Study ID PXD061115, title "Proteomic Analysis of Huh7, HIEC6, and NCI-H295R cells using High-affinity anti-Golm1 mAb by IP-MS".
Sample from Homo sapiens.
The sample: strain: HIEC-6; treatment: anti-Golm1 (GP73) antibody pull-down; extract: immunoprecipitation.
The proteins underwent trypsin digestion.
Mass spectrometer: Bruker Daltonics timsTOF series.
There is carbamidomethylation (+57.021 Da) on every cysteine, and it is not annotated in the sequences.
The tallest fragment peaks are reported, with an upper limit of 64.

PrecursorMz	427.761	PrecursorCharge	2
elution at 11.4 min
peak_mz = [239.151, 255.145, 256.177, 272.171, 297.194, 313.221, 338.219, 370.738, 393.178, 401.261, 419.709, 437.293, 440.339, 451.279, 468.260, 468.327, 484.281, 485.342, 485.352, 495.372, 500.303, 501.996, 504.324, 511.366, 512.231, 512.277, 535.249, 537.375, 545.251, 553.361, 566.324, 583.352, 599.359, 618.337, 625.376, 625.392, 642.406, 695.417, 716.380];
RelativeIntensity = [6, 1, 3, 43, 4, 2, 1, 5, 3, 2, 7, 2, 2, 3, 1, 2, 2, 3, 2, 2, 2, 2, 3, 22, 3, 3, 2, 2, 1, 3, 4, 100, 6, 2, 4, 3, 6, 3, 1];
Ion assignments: 272.171 = y2 | 599.359 = y5 | 256.177 = b2 | 468.327 = b4 | 583.352 = b5 | 255.145 = y2-NH3 | 239.151 = b2-NH3 | 338.219 = b3-NH3 | 566.324 = b5-NH3
Proposed peptides: {"VRVIDPR": "70%"}
Measured neutral mass: 853.507 Da